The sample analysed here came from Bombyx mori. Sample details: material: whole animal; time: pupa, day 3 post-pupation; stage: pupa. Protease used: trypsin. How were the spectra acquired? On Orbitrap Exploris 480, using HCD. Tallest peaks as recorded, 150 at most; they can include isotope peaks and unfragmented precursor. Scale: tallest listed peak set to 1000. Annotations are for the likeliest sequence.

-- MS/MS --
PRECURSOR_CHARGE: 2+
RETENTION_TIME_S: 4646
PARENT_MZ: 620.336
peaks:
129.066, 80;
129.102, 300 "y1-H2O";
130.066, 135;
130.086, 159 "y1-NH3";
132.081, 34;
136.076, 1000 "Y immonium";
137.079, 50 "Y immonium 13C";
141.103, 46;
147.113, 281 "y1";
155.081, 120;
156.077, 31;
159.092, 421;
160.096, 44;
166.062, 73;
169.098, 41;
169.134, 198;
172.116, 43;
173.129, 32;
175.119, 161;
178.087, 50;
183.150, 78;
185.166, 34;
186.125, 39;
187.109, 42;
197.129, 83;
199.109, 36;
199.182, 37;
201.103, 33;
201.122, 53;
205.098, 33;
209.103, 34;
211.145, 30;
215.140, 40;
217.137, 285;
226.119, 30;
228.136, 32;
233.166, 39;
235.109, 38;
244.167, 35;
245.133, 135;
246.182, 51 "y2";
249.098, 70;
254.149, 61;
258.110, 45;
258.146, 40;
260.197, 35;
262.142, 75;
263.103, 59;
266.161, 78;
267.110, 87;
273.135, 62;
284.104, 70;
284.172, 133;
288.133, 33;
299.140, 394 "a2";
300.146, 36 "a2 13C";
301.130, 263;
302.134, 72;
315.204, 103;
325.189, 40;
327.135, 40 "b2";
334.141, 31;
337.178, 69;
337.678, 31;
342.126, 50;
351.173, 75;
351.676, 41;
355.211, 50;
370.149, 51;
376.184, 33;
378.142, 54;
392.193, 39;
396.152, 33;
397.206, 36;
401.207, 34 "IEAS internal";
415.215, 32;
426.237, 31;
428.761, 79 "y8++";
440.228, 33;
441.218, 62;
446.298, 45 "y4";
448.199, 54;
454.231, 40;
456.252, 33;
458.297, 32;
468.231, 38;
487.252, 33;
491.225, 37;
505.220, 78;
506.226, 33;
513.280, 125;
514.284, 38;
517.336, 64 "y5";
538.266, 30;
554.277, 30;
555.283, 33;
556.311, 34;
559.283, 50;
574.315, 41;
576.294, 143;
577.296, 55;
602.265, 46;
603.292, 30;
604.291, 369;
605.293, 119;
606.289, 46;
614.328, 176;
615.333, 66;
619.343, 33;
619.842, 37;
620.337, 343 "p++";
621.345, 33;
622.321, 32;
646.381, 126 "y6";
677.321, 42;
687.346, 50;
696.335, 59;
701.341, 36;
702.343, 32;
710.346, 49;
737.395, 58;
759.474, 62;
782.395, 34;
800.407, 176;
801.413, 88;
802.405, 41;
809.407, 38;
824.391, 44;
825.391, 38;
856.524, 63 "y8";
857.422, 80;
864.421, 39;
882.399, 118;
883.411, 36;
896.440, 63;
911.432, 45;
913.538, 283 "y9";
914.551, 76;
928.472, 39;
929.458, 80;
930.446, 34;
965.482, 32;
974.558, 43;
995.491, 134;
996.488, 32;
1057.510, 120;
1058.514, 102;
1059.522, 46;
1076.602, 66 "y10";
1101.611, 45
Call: YYGPIEASIVK
Confidence: 99%
Calculated mass: 1238.6547 Da; Matched intensity: 28%; From protein: C2H2-type domain-containing protein (101746228, A0A8R2AKA0); Location: 292-302; Organism: Bombyx mori; Neutral mass: 1238.657 Da